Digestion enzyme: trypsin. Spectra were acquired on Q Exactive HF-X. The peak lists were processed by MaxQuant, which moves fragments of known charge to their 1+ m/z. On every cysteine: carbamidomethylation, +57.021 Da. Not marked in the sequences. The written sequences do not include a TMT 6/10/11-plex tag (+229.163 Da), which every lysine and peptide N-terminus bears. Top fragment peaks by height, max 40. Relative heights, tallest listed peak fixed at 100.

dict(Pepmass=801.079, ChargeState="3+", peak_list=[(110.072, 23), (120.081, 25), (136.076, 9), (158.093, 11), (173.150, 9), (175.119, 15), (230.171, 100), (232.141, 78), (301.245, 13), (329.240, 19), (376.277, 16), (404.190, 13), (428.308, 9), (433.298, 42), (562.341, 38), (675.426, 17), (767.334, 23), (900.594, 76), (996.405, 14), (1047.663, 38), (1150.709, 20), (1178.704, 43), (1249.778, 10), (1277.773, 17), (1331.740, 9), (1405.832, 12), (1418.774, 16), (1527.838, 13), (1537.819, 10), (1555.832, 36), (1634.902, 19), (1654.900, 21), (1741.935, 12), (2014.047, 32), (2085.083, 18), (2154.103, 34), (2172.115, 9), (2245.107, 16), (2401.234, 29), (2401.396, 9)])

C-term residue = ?
R, arginine.

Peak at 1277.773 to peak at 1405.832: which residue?
Here the gap is 128.059, a match for glutamine (Q) with its residue mass of 128.059.

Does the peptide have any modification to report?
Yes: deamidation on N16.

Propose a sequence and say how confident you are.
VVKDFMVQGGDFSEGN[Deamidated]GR
Confidence: 99%

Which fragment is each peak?
ion	m/z
imm(F)	120.081
y1-17	158.093
y1	175.119
cleaved tag	230.171
y2	232.141
a1	301.245
b1	329.240
y4	404.190
b2	428.308
y7	767.334
b4	900.594
y10	996.405
b5	1047.663
a6	1150.709
b6	1178.704
a7	1249.778
b7	1277.773
b8	1405.832
b11	1634.902
parent	2401.234